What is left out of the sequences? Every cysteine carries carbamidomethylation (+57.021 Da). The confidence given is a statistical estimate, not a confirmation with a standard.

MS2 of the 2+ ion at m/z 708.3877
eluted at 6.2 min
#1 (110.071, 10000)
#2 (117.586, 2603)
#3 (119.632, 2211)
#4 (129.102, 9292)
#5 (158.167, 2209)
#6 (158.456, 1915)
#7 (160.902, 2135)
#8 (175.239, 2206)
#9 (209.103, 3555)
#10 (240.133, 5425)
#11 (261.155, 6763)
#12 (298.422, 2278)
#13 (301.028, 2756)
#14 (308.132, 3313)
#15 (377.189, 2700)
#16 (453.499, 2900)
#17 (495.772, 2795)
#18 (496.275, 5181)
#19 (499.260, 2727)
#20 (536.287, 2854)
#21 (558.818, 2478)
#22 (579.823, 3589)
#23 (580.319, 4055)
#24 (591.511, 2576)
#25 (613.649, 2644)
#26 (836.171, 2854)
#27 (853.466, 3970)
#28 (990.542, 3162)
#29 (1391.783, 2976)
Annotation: 261.155 y2 +NK, 499.260 y4 +TH, 990.542 y9, 495.772 y9²⁺, 579.823 y11²⁺ +PA, 129.102 y1-H2O, 580.319 y5-H2O, 240.133 b2-H2O, 377.189 internal PAHA, 110.071 imm H
Suggested sequence: EKPAHALAVTHNK
Reliability: very likely
Lower-ranked matches: n/a
Molecular formula: C62H102N20O18 | Calculated monoisotopic mass: 1414.7681 Da | Bond coverage: 4 of 12 | Protein's organism: Nitrospira moscoviensis

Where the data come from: Sample organism: Nitrospira moscoviensis. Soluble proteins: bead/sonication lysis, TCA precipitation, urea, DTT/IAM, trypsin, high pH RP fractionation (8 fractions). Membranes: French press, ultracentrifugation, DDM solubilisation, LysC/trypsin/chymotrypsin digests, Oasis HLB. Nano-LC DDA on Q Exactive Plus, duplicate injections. Recorded for this sample: run type: fraction series; strain: M-1; genome: NZ_CP011801.1; material: cells; medium: NOB mineral salts medium with nitrite; setting: membrane bioreactor, steady state; extract: soluble protein fraction, high pH reversed-phase fractionated; fraction: high pH fraction 8. The protease used was trypsin.